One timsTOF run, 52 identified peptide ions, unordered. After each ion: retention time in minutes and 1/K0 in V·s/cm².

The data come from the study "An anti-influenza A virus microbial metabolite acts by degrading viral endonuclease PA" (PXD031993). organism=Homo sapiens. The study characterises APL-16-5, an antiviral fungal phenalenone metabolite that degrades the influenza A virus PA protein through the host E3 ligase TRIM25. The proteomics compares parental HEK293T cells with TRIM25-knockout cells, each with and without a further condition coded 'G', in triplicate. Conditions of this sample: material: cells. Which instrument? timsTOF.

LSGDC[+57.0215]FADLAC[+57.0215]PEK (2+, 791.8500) RT 45.9 min; 1/K0 = 1.038
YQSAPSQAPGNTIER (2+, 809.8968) RT 16.2 min; 1/K0 = 1.044
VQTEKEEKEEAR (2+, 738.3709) RT 6.1 min; 1/K0 = 1.012
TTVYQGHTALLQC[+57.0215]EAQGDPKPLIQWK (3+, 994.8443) RT 51.3 min; 1/K0 = 1.115
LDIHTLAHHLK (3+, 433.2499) RT 27.6 min; 1/K0 = 0.776
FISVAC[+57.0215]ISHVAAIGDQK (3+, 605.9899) RT 55.5 min; 1/K0 = 0.890
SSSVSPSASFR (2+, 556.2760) RT 17.4 min; 1/K0 = 0.863
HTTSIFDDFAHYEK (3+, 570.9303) RT 48.0 min; 1/K0 = 0.887
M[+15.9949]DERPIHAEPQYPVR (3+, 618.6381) RT 18.3 min; 1/K0 = 0.898
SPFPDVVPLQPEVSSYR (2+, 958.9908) RT 69.7 min; 1/K0 = 1.162
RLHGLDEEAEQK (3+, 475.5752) RT 8.3 min; 1/K0 = 0.796
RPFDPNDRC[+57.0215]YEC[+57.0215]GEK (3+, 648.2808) RT 13.0 min; 1/K0 = 0.867
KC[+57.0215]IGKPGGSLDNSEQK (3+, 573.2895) RT 7.1 min; 1/K0 = 0.895
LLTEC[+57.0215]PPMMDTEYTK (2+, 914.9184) RT 49.2 min; 1/K0 = 1.126
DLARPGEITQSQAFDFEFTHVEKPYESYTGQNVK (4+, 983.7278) RT 60.0 min; 1/K0 = 1.101
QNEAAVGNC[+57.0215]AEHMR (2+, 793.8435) RT 9.8 min; 1/K0 = 1.111
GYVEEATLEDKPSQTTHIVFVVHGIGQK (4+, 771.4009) RT 49.2 min; 1/K0 = 1.023
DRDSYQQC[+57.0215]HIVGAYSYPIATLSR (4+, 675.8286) RT 50.7 min; 1/K0 = 0.953
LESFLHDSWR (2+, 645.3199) RT 42.5 min; 1/K0 = 0.966
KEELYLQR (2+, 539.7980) RT 16.4 min; 1/K0 = 0.874
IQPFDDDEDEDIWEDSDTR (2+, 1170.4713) RT 58.9 min; 1/K0 = 1.254
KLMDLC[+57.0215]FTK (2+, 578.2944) RT 40.7 min; 1/K0 = 0.905
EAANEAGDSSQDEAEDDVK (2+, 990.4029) RT 9.8 min; 1/K0 = 1.117
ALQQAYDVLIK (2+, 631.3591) RT 50.6 min; 1/K0 = 0.960
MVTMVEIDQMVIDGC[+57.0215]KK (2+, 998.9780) RT 66.3 min; 1/K0 = 1.254
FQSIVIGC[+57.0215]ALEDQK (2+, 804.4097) RT 53.7 min; 1/K0 = 1.084
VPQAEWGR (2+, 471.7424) RT 19.3 min; 1/K0 = 0.815
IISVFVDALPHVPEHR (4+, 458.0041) RT 60.8 min; 1/K0 = 0.779
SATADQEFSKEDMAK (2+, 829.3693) RT 15.0 min; 1/K0 = 1.114
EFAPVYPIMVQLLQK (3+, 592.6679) RT 87.4 min; 1/K0 = 0.911
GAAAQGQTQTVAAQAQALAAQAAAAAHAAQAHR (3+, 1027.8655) RT 64.8 min; 1/K0 = 1.149
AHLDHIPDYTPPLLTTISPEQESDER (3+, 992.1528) RT 61.4 min; 1/K0 = 1.026
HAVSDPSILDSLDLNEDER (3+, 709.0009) RT 57.7 min; 1/K0 = 0.909
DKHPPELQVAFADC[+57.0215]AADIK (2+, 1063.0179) RT 48.2 min; 1/K0 = 1.199
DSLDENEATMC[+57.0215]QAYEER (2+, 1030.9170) RT 35.6 min; 1/K0 = 1.153
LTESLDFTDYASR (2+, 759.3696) RT 50.7 min; 1/K0 = 1.027
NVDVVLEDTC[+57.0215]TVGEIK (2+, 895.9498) RT 53.1 min; 1/K0 = 1.117
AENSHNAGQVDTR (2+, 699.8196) RT 6.5 min; 1/K0 = 0.971
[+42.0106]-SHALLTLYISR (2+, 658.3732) RT 47.8 min; 1/K0 = 0.980
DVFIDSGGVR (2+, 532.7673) RT 35.7 min; 1/K0 = 0.854
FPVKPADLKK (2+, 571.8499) RT 17.5 min; 1/K0 = 0.925
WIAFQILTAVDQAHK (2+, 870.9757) RT 79.1 min; 1/K0 = 1.191
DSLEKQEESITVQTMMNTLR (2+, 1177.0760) RT 69.1 min; 1/K0 = 1.278
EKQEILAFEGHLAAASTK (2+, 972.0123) RT 40.5 min; 1/K0 = 1.175
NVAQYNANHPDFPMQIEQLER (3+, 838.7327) RT 56.3 min; 1/K0 = 0.952
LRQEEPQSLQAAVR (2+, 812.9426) RT 21.5 min; 1/K0 = 1.077
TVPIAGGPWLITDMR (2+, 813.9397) RT 77.7 min; 1/K0 = 1.082
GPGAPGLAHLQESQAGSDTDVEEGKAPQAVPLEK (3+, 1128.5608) RT 39.5 min; 1/K0 = 1.158
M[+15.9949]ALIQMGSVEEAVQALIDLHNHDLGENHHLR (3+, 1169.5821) RT 82.0 min; 1/K0 = 1.266
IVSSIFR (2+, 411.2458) RT 35.1 min; 1/K0 = 0.772
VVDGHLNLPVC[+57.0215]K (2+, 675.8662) RT 32.9 min; 1/K0 = 0.987
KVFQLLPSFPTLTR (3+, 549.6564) RT 73.4 min; 1/K0 = 0.807